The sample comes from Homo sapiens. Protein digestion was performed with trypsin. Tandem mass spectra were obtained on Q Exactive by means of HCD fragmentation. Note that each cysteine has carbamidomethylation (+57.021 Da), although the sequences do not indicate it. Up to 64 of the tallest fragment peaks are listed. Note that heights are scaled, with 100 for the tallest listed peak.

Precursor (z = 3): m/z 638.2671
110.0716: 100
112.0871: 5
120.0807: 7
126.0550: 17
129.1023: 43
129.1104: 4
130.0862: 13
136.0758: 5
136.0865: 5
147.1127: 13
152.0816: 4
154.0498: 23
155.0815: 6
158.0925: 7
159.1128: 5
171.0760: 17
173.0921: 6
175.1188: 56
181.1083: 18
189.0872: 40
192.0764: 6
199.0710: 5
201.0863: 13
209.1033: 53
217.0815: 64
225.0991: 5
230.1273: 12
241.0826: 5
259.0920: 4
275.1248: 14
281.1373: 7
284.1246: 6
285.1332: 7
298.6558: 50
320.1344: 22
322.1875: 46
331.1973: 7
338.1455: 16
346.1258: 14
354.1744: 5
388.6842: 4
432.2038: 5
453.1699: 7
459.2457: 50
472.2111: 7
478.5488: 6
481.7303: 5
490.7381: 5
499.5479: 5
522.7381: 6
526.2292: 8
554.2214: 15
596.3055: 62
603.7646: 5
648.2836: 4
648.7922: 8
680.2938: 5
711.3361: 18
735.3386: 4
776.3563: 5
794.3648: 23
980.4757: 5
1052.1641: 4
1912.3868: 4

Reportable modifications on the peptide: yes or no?
Yes, report oxidation on M11.

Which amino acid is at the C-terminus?
Arginine [R].

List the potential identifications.
SEEAHAEDSVM(ox)DHHFR (near certain)

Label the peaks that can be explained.
imm(H) at 110.0716 | b2 at 217.0815 | y4 at 596.3055 | y1 at 175.1188 | int(AH) at 209.1033 | y4²⁺ at 298.6558 | y3 at 459.2457 | y2 at 322.1875 | a2 at 189.0872 | y6-CH4SO at 794.3648 | int(EAH-H2O) at 320.1344 | y5 at 711.3361 | int(AH-CO) at 181.1083 | int(EAH) at 338.1455 | b5 at 554.2214 | b3 at 346.1258 | int(HH) at 275.1248 | int(EA) at 201.0863 | y3²⁺ at 230.1273 | a5 at 526.2292 | imm(F) at 120.0807 | y1-NH3 at 158.0925 | int(HAED) at 453.1699 | int(HF) at 285.1332 | y8²⁺ at 522.7381 | int(EA-CO) at 173.0921 | y11²⁺ at 680.2938 | y8-CH4SO²⁺ at 490.7381 | b2-H2O at 199.0710 | y8-CH4SO at 980.4757 | imm(R-NH3) at 112.0871 | int(EE-H2O) at 241.0826 | int(EE) at 259.0920

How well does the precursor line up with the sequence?
The error is -0.6 ppm, given a calculated m/z of 638.2675.

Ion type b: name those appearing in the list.
b2, b3 and b5.

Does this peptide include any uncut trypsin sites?
None present.